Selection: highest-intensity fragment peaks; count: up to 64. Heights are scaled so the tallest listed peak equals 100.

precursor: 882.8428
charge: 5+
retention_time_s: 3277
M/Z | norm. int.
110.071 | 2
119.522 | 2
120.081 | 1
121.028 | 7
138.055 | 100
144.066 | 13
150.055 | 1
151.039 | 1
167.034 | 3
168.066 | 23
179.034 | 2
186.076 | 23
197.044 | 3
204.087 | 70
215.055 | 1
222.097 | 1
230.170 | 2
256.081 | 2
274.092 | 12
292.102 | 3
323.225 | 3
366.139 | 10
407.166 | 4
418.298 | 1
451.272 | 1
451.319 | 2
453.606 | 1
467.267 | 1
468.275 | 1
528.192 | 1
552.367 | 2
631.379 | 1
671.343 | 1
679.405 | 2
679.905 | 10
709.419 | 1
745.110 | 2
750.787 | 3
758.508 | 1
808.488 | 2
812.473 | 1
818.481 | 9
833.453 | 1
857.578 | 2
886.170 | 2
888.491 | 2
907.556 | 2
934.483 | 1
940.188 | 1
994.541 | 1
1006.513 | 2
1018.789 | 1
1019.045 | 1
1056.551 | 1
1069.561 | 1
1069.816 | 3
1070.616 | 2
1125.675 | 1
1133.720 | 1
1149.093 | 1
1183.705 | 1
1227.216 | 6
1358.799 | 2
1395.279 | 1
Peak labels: 451.319 [y1 +K[TMTpro]], 552.367 [y2 +T], 418.298 [b1 +[TMTpro]-L], 758.508 [b4 +LQV], 857.578 [b5 +V], 1133.720 [b7 +YL], 679.405 [b9 2+ +HS], 138.055 [oxonium HexNAc fragment], 144.066 [oxonium HexNAc fragment], 168.066 [oxonium HexNAc-2H2O], 186.076 [oxonium HexNAc-H2O], 204.087 [oxonium HexNAc], 366.139 [oxonium HexHexNAc], 528.192 [oxonium Hex2HexNAc], 750.787 [Y0 3+], 818.481 [Y1 3+], 886.170 [Y2 3+], 940.188 [Y3 3+], 1125.675 [Y0 2+], 1227.216 [Y1 2+], 110.071 [imm. H]
Matches: {"[TMTpro]-LLQVVYLHSNNITK[TMTpro] with an N-glycan of about 2159 Da, composition not settled, taking the precursor as the M+1 isotope peak": "probable"}
Observed mass: 4409.178 Da

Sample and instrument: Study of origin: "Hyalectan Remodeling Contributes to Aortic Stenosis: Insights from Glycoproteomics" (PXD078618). Taxon: Homo sapiens. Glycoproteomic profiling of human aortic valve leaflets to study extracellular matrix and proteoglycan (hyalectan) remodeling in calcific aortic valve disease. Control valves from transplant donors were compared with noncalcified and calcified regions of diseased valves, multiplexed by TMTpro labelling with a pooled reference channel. Recorded for this sample: material: aortic valve leaflet; extract: guanidine HCl extract, glycopeptide enriched (HILIC-Z); multiplexed groups: control valve, noncalcified and calcified regions of diseased valve, pooled reference. Digestion was done with trypsin. Instrument: Orbitrap Ascend (fragmentation by HCD).